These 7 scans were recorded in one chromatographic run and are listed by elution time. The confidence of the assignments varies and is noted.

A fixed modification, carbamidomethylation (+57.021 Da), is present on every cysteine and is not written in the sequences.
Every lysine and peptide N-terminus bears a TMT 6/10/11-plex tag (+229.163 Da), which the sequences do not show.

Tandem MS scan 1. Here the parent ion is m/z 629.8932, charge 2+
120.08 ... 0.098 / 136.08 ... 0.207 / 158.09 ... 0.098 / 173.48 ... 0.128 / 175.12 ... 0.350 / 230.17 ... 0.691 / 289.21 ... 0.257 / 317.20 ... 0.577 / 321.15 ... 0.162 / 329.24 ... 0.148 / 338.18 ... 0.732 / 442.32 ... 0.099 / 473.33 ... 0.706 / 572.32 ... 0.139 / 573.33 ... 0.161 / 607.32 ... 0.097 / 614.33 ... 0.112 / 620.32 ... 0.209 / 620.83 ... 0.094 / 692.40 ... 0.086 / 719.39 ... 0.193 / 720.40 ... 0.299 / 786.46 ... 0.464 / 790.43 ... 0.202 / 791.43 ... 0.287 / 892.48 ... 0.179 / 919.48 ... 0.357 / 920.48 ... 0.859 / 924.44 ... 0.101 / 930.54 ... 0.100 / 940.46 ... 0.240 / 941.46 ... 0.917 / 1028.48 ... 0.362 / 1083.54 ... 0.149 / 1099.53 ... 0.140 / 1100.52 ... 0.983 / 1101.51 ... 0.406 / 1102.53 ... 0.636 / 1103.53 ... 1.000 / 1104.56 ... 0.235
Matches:
* VIAASDPK	0.90
Molecular formula: C51[13C]8H101N11[15N]2O16
Theoretical neutral mass: 1257.7698 Da
Cleavages seen: 3 of 7
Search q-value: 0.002
Precursor neutral mass: 1257.772 Da
Stretches of unproven order: A3-D6, P7-K8
Fragment matches:
473.33  y2
930.54  y7
329.24  b1
442.32  b2
786.46  b6
230.17  tag ion

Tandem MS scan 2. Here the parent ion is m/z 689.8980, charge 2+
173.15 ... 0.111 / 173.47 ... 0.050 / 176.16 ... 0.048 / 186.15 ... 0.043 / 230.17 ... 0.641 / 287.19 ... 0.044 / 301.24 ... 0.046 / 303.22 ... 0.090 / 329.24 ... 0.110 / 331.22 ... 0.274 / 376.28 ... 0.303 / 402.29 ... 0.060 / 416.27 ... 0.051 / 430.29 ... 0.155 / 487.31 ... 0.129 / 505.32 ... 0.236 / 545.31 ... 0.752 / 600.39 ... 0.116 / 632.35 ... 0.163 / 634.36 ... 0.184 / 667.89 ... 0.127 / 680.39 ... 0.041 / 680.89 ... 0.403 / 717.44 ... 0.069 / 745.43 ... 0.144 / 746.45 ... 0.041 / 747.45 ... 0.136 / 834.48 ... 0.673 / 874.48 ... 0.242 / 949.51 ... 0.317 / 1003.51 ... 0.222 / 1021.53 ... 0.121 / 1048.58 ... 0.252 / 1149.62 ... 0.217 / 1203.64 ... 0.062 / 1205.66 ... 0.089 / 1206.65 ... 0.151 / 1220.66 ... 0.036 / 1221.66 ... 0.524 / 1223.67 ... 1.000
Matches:
* TVDSLEEK	0.99
Molecular formula: C54[13C]8H105N11[15N]2O21
Theoretical neutral mass: 1377.7757 Da
Cleavages seen: 7 of 7
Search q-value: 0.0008
Precursor neutral mass: 1377.781 Da
Stretches of unproven order: none
Fragment matches:
376.28  y1
505.32  y2
634.36  y3
747.45  y4
834.48  y5
949.51  y6
1048.58  y7
331.22  b1
430.29  b2
545.31  b3
632.35  b4
745.43  b5
874.48  b6
1003.51  b7
487.31  y2-H2O
303.22  a1
402.29  a2
717.44  a5
680.89  prec-H2O^2
230.17  tag ion

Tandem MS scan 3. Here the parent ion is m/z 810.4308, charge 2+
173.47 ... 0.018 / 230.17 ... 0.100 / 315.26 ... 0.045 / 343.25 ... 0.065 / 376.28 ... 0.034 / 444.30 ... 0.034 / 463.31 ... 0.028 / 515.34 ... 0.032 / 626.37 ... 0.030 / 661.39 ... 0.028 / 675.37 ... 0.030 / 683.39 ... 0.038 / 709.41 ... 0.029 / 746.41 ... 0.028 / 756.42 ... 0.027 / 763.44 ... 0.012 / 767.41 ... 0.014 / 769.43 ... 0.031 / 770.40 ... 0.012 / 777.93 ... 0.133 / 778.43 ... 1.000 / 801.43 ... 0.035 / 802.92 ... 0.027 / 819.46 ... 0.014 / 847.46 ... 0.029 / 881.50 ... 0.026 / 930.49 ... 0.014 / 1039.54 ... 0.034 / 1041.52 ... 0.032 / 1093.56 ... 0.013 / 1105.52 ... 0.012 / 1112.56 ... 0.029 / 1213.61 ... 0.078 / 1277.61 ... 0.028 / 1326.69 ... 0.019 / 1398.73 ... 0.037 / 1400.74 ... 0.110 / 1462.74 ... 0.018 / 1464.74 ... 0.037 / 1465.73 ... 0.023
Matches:
* ITACATM(ox)YSK	0.99
Molecular formula: C64[13C]8H120N14[15N]2O21S2
Theoretical neutral mass: 1618.8464 Da
Cleavages seen: 9 of 9
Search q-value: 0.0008
Precursor neutral mass: 1618.847 Da
Stretches of unproven order: none
Fragment matches:
376.28  y1
463.31  y2
626.37  y3
1105.52  y7
1277.61  y9
343.25  b1
444.30  b2
515.34  b3
675.37  b4
746.41  b5
847.46  b6
709.41  y4-CH4SO
881.50  y6-CH4SO
1041.52  y7-CH4SO
1112.56  y8-CH4SO
1213.61  y9-CH4SO
930.49  b7-CH4SO
1093.56  b8-CH4SO
315.26  a1
819.46  a6
778.43  prec-CH4SO^2
801.43  prec-H2O^2
230.17  tag ion

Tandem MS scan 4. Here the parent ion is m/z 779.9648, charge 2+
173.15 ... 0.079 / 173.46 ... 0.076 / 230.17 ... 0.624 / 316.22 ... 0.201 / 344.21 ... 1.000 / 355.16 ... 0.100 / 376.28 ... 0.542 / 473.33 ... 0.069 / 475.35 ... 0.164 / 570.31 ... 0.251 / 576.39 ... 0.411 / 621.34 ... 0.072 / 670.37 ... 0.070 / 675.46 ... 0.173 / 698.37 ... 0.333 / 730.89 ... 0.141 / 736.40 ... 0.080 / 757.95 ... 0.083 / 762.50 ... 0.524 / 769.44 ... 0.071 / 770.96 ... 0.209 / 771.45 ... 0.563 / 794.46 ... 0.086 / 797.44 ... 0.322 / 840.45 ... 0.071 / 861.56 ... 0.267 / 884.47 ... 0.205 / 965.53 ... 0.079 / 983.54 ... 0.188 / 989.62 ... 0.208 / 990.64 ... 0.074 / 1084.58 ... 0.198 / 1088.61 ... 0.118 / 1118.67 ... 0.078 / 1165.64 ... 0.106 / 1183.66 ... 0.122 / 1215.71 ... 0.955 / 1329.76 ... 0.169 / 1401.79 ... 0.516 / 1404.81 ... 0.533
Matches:
* NPEQVSVTVK	0.99
Molecular formula: C63[13C]8H121N15[15N]2O21
Theoretical neutral mass: 1557.9132 Da
Cleavages seen: 9 of 9
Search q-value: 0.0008
Precursor neutral mass: 1557.915 Da
Stretches of unproven order: none
Fragment matches:
376.28  y1
475.35  y2
576.39  y3
675.46  y4
762.50  y5
861.56  y6
989.62  y7
1118.67  y8
1215.71  y9
344.21  b1
570.31  b3
698.37  b4
797.44  b5
884.47  b6
983.54  b7
1084.58  b8
1183.66  b9
965.53  b7-H2O
1165.64  b9-H2O
316.22  a1
670.37  a4
769.44  a5
770.96  prec-H2O^2
771.45  prec-NH3^2
355.16  internal PEQ
230.17  tag ion

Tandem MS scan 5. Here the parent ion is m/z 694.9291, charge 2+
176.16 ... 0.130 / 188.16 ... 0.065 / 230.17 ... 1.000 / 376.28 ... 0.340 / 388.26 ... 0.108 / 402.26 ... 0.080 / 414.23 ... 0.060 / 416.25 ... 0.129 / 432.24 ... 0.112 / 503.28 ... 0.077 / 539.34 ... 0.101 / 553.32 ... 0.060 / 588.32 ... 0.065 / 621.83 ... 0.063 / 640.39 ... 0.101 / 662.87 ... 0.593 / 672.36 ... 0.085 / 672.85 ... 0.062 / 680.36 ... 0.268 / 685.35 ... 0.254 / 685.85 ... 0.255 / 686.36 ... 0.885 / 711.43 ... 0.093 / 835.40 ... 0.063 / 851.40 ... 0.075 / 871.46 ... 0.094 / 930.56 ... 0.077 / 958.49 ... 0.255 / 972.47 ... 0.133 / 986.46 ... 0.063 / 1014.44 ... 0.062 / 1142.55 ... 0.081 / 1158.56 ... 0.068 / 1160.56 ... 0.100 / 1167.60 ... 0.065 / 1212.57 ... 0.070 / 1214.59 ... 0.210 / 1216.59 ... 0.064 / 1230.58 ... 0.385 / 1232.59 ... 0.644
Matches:
* QTEIQIAK	0.55
* SAAGRGRGAK	0.05
The fragments do not clearly separate these candidates.
Precursor neutral mass: 1387.844 Da
Fragment matches, taking the likeliest candidate:
376.28  y1
588.32  b3
230.17  tag ion

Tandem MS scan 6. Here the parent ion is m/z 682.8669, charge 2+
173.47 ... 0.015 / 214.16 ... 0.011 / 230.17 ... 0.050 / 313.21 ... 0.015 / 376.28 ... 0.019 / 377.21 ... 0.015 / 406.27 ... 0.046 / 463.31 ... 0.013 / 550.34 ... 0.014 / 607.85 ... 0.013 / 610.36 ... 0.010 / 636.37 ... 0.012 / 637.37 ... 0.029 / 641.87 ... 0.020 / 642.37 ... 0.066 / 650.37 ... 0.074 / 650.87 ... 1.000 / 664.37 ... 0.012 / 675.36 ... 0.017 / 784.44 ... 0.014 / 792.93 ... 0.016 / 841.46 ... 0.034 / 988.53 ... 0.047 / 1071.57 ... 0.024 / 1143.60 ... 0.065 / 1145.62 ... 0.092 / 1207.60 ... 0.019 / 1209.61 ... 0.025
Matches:
* M(ox)FGFSSSK	0.90
Molecular formula: C56[13C]8H99N11[15N]2O17S
Theoretical neutral mass: 1363.7212 Da
Cleavages seen: 7 of 7
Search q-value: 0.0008
Precursor neutral mass: 1363.719 Da
Stretches of unproven order: none
Fragment matches:
376.28  y1
463.31  y2
550.34  y3
637.37  y4
784.44  y5
841.46  y6
988.53  y7
377.21  b1
664.37  b4-CH4SO
650.87  prec-CH4SO^2
230.17  tag ion

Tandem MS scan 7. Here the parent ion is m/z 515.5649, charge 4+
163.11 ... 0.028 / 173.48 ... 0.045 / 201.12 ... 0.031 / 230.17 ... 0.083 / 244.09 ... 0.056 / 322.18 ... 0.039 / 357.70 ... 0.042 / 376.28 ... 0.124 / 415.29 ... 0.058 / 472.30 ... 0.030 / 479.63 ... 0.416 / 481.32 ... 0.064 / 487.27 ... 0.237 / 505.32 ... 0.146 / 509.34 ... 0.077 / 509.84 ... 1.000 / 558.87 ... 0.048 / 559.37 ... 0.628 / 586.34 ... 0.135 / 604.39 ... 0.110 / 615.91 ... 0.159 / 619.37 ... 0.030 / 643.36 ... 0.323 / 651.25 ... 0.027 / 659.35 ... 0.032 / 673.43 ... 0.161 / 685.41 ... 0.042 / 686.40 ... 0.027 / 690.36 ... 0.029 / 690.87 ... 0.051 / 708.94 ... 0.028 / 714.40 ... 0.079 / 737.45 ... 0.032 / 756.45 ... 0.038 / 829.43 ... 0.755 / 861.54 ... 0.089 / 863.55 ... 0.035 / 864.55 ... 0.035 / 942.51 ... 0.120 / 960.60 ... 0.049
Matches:
* AADVGADLVGKVEK	0.99
Molecular formula: C83[13C]12H162N19[15N]3O27
Theoretical neutral mass: 2058.2293 Da
Cleavages seen: 11 of 13
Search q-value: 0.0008
Precursor neutral mass: 2058.230 Da
Stretches of unproven order: A1-D3
Fragment matches:
376.28  y1
505.32  y2
604.39  y3
481.32  y4^2
509.84  y5^2
559.37  y6^2
615.91  y7^2
673.43  y8^2
708.94  y9^2
737.45  y10^2
487.27  b3
586.34  b4
643.36  b5
714.40  b6
829.43  b7
942.51  b8
686.40  a6
244.09  internal GAD
415.29  internal GK
230.17  tag ion

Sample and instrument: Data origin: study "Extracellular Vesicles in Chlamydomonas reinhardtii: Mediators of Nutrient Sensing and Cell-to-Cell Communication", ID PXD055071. The sample derives from Chlamydomonas reinhardtii. Digested with trypsin. Acquired on Orbitrap Fusion with HCD.